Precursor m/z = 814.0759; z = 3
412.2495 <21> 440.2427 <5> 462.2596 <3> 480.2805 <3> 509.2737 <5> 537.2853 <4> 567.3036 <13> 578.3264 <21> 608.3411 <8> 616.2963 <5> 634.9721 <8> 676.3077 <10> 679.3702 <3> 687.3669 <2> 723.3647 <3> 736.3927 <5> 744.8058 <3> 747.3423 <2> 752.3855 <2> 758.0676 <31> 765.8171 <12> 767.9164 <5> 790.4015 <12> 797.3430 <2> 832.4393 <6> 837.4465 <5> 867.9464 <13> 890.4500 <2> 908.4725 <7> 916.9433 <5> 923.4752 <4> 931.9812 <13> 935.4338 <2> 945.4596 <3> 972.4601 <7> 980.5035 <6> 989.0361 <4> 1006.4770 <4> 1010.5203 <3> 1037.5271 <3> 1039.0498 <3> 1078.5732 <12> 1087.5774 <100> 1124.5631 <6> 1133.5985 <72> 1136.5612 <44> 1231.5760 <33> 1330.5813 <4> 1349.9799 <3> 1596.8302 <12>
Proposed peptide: APPTLQAETATKPQATSAPS[Phospho]PAPK
Match confidence: 99%
Other possibilities: n/a
Modifications: phosphorylation on S20 | Formula: C103H171N28O38P | Error: +0.5 ppm
Marked peaks: 412.25 (y4) | 480.28 (b5) | 567.30 (y12-H3PO4++) | 578.33 (y6-H3PO4) | 608.34 (b6) | 616.30 (y12++) | 676.31 (y6) | 679.37 (b7) | 736.39 (y8-H3PO4) | 747.34 (y7) | 767.92 (y16-H3PO4++) | 790.40 (b8-H2O) | 832.44 (y17-H3PO4++) | 837.45 (y9-H3PO4) | 867.95 (y18-H3PO4++) | 908.47 (y10-H3PO4) | 916.94 (y18++) | 931.98 (y19-H3PO4++) | 935.43 (y9) | 972.46 (y19-NH3++) | 980.50 (b10) | 1006.48 (y10) | 1037.53 (y20++) | 1039.05 (y21-H3PO4++) | 1087.58 (y22-H3PO4++) | 1133.60 (y12-H3PO4) | 1136.56 (y22++) | 1231.58 (y12)

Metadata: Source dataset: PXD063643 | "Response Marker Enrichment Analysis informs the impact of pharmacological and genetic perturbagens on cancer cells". The analysed material came from Homo sapiens. Experimental condition: strain: MV4-11; material: acute myeloid leukaemia cell line cells; health: acute myeloid leukaemia; extract: phosphopeptide enrichment (TiO2). enzyme=trypsin. Acquisition was done on Q Exactive.